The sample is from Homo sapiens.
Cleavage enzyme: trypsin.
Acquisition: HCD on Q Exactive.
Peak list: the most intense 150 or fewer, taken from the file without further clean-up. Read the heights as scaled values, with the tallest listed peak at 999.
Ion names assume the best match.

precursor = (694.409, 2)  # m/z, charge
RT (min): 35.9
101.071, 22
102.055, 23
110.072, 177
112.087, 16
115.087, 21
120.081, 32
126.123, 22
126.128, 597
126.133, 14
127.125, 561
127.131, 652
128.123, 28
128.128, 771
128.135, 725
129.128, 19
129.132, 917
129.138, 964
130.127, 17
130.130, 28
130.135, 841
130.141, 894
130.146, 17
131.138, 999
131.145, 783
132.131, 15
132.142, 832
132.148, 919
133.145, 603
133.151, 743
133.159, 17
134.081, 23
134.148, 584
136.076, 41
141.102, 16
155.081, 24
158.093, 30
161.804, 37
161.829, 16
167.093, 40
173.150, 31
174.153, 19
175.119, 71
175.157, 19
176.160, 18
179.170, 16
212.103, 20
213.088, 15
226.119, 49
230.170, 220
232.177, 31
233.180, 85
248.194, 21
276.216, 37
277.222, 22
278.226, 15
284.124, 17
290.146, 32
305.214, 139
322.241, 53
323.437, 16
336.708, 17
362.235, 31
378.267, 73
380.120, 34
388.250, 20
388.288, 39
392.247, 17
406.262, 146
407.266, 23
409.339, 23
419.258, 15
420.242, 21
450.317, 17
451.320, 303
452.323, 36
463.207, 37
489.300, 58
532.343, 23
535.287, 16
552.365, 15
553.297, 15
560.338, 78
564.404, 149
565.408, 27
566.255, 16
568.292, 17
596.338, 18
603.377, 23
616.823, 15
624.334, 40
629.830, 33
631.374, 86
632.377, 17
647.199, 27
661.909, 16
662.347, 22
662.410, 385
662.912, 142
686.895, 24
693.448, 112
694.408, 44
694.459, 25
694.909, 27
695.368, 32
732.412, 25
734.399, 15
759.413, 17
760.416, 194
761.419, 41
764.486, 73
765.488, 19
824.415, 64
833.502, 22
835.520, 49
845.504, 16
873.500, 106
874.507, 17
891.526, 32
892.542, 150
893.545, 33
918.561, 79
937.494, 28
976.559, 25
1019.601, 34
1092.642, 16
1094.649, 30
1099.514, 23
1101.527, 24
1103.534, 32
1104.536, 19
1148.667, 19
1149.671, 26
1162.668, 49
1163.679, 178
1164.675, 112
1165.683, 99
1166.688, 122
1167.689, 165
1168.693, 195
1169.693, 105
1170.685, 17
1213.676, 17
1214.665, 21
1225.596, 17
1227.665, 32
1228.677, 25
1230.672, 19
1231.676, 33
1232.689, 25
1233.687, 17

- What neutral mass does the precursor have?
  It is 1386.803 Da, since (m/z − 1.00728) × 2 gives that value.

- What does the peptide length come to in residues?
  The peptide is 7 residues long.

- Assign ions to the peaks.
  y1 (451.320); y2 (564.404); y5 (835.520); b1 (406.262); b2 (553.297); b5 (824.415); b6 (937.494); y6-CH4SO (918.561); b2-CH4SO (489.300); b2-H2O (535.287); b5-CH4SO (760.416); b6-CH4SO (873.500); a1 (378.267); precursor-CH4SO 2+ (662.410); precursor 2+ (694.408); cleaved tag (305.214); reporter ion (126.123); reporter ion (126.128); reporter ion (126.133); reporter ion (127.125); reporter ion (127.131); reporter ion (128.123); reporter ion (128.128); reporter ion (128.135); reporter ion (129.128); reporter ion (129.132); reporter ion (129.138); reporter ion (130.127); reporter ion (130.130); reporter ion (130.135); reporter ion (130.141); reporter ion (130.146); reporter ion (131.138); reporter ion (131.145); reporter ion (132.142); reporter ion (132.148); reporter ion (133.145); reporter ion (133.151); reporter ion (134.148); b1 13C (407.266); y1 13C (452.323); y2 13C (565.408); precursor-CH4SO 2+ 13C (662.912); precursor 2+ 13C (694.909); b5-CH4SO 13C (761.419); b6-CH4SO 13C (874.507)

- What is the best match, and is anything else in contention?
  1) (tmtpro)-TM(ox)SSPIK(tmtpro) - 90%

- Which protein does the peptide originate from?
  Ankyrin-3 (ANK3, Q12955), residues 1576 to 1582.

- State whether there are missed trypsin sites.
  No site was missed.

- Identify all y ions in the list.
  y1, y2 and y5.